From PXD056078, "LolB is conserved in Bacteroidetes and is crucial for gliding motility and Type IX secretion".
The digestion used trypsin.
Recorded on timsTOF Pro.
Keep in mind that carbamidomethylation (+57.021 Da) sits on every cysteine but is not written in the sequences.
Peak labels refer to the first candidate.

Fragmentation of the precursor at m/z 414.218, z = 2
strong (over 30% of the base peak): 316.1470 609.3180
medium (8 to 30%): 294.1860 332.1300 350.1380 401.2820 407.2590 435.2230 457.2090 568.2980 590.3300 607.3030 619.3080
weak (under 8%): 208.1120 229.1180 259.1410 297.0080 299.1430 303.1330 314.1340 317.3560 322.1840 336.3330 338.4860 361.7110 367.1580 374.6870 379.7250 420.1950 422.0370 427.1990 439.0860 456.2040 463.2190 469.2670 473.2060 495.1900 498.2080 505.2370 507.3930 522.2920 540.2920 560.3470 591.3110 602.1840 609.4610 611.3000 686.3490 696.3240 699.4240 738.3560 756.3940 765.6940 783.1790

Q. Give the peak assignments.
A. 294.1860 [y2 +FK], 407.2590 [y3 +I], 522.2920 [y4 +D], 609.3180 [y5 +S], 756.3940 [y6 +F], 591.3110 [y5-H2O], 463.2190 [int(FSDI)]

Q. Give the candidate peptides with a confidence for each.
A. AFSDIFK
Est. probability: 98%

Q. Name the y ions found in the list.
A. y2, y3, y4, y5 and y6.